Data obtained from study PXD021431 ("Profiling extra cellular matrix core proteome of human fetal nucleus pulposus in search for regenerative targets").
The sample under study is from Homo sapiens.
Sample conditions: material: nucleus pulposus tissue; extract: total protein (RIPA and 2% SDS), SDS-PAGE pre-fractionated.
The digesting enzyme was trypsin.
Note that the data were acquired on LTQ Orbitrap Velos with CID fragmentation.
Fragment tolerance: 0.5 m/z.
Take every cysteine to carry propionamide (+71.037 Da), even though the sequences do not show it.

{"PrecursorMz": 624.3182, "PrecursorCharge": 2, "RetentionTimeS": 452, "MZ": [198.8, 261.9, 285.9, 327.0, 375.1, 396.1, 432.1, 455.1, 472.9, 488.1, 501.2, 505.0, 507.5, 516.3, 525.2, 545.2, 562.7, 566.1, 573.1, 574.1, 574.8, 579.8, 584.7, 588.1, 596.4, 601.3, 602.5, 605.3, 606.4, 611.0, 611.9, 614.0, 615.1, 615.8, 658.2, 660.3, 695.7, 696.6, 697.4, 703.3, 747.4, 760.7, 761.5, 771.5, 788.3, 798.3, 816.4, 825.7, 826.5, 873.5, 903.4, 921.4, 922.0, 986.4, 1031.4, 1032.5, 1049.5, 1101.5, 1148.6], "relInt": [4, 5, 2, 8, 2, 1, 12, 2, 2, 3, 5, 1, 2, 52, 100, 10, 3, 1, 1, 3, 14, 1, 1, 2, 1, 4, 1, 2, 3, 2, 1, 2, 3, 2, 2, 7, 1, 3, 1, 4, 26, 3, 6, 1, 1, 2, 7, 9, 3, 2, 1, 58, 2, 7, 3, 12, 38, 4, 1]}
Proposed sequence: VVQCSDLGLDK (99%)
Modifications: only the fixed ones; Chemical formula: C52H90N14O19S; Monoisotopic mass: 1246.6227 Da; Precursor mass error: -0.7 ppm; Intensity explained: 80%; Source protein: Decorin (DCN, P07585); Location: 64-74; Neutral mass: 1246.622 Da
Peak identities: 327.0: b3 | 375.1: y3 | 432.1: y4 | 501.2: b4 | 516.3: y9-H2O 2+ | 525.2: y9 2+ | 545.2: y5 | 574.8: y10 2+ | 588.1: b5 | 660.3: y6 | 703.3: b6 | 747.4: y7 | 816.4: b7 | 921.4: y8 | 986.4: b9 | 1031.4: y9-H2O | 1032.5: y9-NH3 | 1049.5: y9 | 1101.5: b10